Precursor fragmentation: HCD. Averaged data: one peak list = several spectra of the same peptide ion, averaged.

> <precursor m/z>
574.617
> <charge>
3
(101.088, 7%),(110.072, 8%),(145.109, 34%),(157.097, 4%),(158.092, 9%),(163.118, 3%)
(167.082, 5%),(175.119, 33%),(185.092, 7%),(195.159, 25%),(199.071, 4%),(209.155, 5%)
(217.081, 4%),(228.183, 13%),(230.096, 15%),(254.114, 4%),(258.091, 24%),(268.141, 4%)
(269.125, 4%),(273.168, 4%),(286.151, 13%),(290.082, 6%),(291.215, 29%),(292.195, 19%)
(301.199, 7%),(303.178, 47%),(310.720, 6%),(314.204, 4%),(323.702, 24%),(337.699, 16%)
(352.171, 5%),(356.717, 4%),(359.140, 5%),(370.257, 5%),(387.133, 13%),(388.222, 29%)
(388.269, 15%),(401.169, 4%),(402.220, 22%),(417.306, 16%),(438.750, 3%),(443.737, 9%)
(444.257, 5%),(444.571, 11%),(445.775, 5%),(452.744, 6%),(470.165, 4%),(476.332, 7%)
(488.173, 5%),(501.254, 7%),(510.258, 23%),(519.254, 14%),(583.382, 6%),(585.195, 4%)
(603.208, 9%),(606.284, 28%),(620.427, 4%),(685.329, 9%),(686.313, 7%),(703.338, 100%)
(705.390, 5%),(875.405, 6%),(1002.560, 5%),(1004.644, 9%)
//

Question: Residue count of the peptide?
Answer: Residue count: 12.

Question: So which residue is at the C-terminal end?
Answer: R = arginine.

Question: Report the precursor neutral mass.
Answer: First m/z − 1.00728, then × 3: 1720.829 Da.

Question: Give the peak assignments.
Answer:
145.109,intact tag
157.097,int. PS-CO
158.092,y_1-NH3
167.082,int. PS-H2O
175.119,y_1
185.092,int. PS
199.071,int. TD-H2O
209.155,b_1²⁺
217.081,int. TD
230.096,int. PC(+57.02)-CO
258.091,int. PC(+57.02)
286.151,y_2-NH3
290.082,int. C(+57.02)E
303.178,y_2
337.699,b_3²⁺
352.171,y_6²⁺
387.133,int. PC(+57.02)E
401.169,y_7-NH3²⁺
402.220,b_4²⁺
417.306,b_1
443.737,b_5-H2O²⁺
452.744,b_5²⁺
510.258,b_6²⁺
519.254,y_4
603.208,int. PC(+57.02)ETD
606.284,y_5
685.329,y_6-H2O
686.313,y_6-NH3
703.338,y_6

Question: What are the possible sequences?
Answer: (+144.10)-K(+144.10)PC(+57.02)ETDPSSEQR - 99%

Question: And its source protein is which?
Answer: Lipoxygenase 2, chloroplastic (LOX2, P38418), residues 279 to 290.

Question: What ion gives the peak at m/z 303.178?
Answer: m/z: 303.178 | Ion: y_2 | Description: the last 2 residues (QR), charge 1+

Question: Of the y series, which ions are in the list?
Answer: y1, y2, y4, y5 and y6.